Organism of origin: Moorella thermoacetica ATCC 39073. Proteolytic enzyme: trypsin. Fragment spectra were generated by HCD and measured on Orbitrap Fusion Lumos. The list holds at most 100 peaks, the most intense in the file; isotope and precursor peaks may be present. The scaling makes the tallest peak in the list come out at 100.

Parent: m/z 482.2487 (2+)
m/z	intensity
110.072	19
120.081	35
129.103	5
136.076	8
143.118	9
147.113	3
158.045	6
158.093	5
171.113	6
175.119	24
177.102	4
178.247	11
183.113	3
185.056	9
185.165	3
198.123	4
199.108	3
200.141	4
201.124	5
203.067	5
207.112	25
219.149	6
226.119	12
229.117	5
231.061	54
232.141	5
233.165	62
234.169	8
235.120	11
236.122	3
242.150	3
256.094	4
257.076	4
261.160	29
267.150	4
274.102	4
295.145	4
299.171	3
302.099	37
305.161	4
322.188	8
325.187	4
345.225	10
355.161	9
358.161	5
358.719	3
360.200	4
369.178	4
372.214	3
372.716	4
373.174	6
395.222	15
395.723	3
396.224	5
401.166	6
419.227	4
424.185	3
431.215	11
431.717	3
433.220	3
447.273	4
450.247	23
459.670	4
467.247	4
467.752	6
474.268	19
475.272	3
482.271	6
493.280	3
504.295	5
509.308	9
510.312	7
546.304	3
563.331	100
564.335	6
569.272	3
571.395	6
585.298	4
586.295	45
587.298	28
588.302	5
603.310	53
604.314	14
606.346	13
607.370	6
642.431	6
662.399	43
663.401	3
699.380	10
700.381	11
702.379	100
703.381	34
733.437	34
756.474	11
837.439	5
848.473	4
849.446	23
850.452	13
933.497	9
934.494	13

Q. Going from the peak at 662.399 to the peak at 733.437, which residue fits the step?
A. Difference 71.038, in line with alanine (A) (residue mass 71.037).

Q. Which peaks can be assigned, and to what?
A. 175.119 y1+; 322.188 y2+; 450.247 y3+; 563.331 y4+; 662.399 y5+; 733.437 y6+; 231.061 b2+; 302.099 b3+; 401.166 b4+; 158.093 y1-NH3+; 305.161 y2-NH3+; 433.220 y3-NH3+; 546.304 y4-NH3+; 203.067 a2+; 274.102 a3+; 373.174 a4+; 120.081 immonium F; 564.335 y4+ iso1; 663.401 y5+ iso1

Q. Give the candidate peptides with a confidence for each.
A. {"DDAVIQFR": "high, 99%"}
Another precursor seems to contribute: LFVEELGR, 2+, precursor 481.77. Ions: 232.141 y2+; 261.160 b2+; 345.225 y3+; 474.268 y4+; 603.310 y5+; 702.379 y6+; 849.446 y7+